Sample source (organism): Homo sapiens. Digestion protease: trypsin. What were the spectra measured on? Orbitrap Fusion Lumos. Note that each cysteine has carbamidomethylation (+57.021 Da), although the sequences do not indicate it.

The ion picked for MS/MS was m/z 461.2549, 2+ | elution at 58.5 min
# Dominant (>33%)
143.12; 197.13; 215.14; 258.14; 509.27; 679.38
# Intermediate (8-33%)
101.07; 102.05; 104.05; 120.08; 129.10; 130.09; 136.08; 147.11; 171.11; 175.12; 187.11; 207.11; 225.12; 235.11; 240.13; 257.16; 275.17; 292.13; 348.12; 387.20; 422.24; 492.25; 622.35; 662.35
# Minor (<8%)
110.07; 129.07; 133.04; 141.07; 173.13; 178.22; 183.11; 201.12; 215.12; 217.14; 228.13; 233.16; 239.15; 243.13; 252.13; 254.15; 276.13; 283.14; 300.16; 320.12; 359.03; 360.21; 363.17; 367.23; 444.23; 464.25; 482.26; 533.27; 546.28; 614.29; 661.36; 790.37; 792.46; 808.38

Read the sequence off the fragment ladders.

With a charge of 2+, the precursor at m/z 461.2549 amounts to 920.495 Da as a neutral molecule.

The y-ion series, read from the C-terminus, with a start of 19.018 (water plus a proton):
y1 147.11: +128.09 = K
y2 275.17: +128.06 = Q
y3 422.24: +147.07 = F
y4 509.27: +87.03 = S
y5 622.35: +113.08 = L/I
y6 679.38: +57.03 = G
y7 792.46: +113.08 = L/I
The last y ion falls 129.04 short of MH+, which corresponds to E

b series | from N-terminus | start H+ (1.007):
b2 243.13: +242.12 = perhaps E + L/I, or K + N (order unknown)
b3 300.16: +57.03 = G

Match: ELGLSFQK, calculated mass 920.497 Da. The ladders do not distinguish L from I.

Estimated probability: 99%
Ion assignments: 101.07 imm. Q, 102.05 a1, 120.08 imm. F, 129.10 y1-H2O, 130.09 y1-NH3, 143.12 internal-LG-CO, 147.11 y1, 171.11 internal-LG, 173.13 internal-LS-CO, 183.11 internal-LS-H2O, 201.12 internal-LS, 207.11 internal-SF-CO, 215.14 a2, 225.12 b2-H2O, 235.11 internal-SF, 243.13 b2, 257.16 y2-H2O, 258.14 y2-NH3, 275.17 y2, 276.13 internal-FQ, 300.16 b3, 363.17 internal-SFQ, 422.24 y3, 482.26 b5-H2O, 492.25 y4-NH3, 509.27 y4, 622.35 y5, 661.36 y6-H2O, 662.35 y6-NH3, 679.38 y6, 792.46 y7